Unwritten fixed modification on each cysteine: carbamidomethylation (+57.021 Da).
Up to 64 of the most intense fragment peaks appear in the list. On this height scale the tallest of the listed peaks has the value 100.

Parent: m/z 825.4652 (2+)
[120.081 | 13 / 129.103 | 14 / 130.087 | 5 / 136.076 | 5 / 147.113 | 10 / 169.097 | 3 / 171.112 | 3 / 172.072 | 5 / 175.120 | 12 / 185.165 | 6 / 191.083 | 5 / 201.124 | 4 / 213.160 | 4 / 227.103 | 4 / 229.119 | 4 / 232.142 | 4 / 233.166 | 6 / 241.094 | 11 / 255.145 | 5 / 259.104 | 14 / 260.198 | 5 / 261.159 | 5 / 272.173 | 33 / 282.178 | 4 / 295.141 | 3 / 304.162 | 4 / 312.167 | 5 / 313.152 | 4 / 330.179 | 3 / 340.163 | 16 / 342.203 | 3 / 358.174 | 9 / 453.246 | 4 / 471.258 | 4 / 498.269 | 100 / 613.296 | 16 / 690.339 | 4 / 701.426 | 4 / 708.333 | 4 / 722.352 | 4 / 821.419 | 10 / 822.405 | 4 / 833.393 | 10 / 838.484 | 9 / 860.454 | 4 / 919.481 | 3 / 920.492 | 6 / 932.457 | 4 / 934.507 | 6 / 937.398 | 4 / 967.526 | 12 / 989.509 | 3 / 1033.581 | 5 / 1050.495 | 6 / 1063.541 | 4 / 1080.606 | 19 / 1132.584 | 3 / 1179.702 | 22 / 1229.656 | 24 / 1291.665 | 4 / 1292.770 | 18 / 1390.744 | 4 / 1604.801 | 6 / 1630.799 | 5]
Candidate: GNSVIVIEHNLDVIK
ID confidence: 99%
PTMs: none; Formula: C73H124N20O23; Theoretical neutral mass: 1648.9148 Da; Precursor mass error: +0.6 ppm; Bonds covered: 11 of 14; Protein: UvrABC system protein A (uvrA4, A0ABY3Z8P0); Organism: Streptomyces rimosus; Precursor neutral mass: 1648.916 Da
Fragment annotation: y1-H2O = 129.103; y1-NH3 = 130.087; y1 = 147.113; b2 = 172.072; b3-H2O = 241.094; b3 = 259.104; y2 = 260.198; a4 = 330.179; b4-H2O = 340.163; int(VIE) = 342.203; b4 = 358.174; b5-H2O = 453.246; b5 = 471.258; y6 = 701.426; y7 = 838.484; y8 = 967.526; y9 = 1080.606; b12 = 1291.665; y11 = 1292.770; b13 = 1390.744

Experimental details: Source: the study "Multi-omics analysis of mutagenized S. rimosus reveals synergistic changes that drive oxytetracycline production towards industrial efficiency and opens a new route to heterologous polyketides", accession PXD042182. Material from Streptomyces rimosus subsp. rimosus was analysed. Glass-bead lysis in ammonium bicarbonate, trifluoroethanol, DTT/iodoacetamide, trypsin digestion, SepPak cleanup; nanoLC C18 67 min gradient on Q Exactive Plus, data-dependent top 10 HCD; MaxQuant label-free quantification. Experimental condition: material: cells. Proteolysis was carried out with trypsin. These are deconvoluted peaks, so an ion of higher charge, the precursor included, can appear at its 1+ m/z.